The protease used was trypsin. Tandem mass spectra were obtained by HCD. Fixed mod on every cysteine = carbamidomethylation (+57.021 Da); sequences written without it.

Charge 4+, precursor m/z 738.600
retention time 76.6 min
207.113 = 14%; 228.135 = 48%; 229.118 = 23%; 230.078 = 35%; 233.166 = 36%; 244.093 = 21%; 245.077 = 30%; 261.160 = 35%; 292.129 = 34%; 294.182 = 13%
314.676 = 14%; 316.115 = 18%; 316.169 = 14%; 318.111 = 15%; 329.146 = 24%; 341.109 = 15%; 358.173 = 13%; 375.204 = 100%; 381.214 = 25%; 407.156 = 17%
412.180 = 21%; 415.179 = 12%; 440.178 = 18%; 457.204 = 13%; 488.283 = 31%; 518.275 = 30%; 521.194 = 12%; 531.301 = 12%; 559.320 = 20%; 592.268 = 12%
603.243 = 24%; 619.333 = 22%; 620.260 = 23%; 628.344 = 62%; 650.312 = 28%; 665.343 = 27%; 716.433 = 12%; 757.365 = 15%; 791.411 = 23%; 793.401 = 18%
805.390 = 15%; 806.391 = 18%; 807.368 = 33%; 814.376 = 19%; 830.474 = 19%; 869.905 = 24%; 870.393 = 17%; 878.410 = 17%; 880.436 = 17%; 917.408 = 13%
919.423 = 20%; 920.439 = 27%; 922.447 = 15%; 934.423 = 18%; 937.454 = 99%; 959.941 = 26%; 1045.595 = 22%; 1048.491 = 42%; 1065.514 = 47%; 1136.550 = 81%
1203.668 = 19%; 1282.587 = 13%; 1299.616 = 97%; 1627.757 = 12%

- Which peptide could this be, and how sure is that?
  NLFLMADEVYQDNVYAQGSQFHSFK (prob. 0.99)

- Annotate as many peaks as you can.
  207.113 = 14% unassigned; 228.135 = 48% b(2); 229.118 = 23% int. EV; 230.078 = 35% int. DN; 233.166 = 36% int. LF-CO; 244.093 = 21% int. QD; 245.077 = 30% int. DE; 261.160 = 35% int. LF; 292.129 = 34% int. YQ; 294.182 = 13% y(2)
314.676 = 14% unassigned; 316.115 = 18% int. ADE; 316.169 = 14% int. LMA; 318.111 = 15% int. MAD; 329.146 = 24% int. DNV; 341.109 = 15% unassigned; 358.173 = 13% b(3)-NH3; 375.204 = 100% b(3); 381.214 = 25% y(3); 407.156 = 17% int. YQD
412.180 = 21% unassigned; 415.179 = 12% unassigned; 440.178 = 18% unassigned; 457.204 = 13% int. QDNV; 488.283 = 31% b(4); 518.275 = 30% y(4); 521.194 = 12% unassigned; 531.301 = 12% unassigned; 559.320 = 20% unassigned; 592.268 = 12% unassigned
603.243 = 24% unassigned; 619.333 = 22% b(5); 620.260 = 23% unassigned; 628.344 = 62% unassigned; 650.312 = 28% y(11)++; 665.343 = 27% y(5); 716.433 = 12% unassigned; 757.365 = 15% unassigned; 791.411 = 23% unassigned; 793.401 = 18% y(6)
805.390 = 15% b(7); 806.391 = 18% unassigned; 807.368 = 33% unassigned; 814.376 = 19% y(14)++; 830.474 = 19% unassigned; 869.905 = 24% unassigned; 870.393 = 17% unassigned; 878.410 = 17% y(15)++; 880.436 = 17% y(7); 917.408 = 13% b(8)-NH3
919.423 = 20% unassigned; 920.439 = 27% unassigned; 922.447 = 15% unassigned; 934.423 = 18% unassigned; 937.454 = 99% y(8); 959.941 = 26% y(16)++; 1045.595 = 22% unassigned; 1048.491 = 42% y(9)-NH3; 1065.514 = 47% y(9); 1136.550 = 81% y(10)
1203.668 = 19% unassigned; 1282.587 = 13% y(11)-NH3; 1299.616 = 97% y(11); 1627.757 = 12% y(14)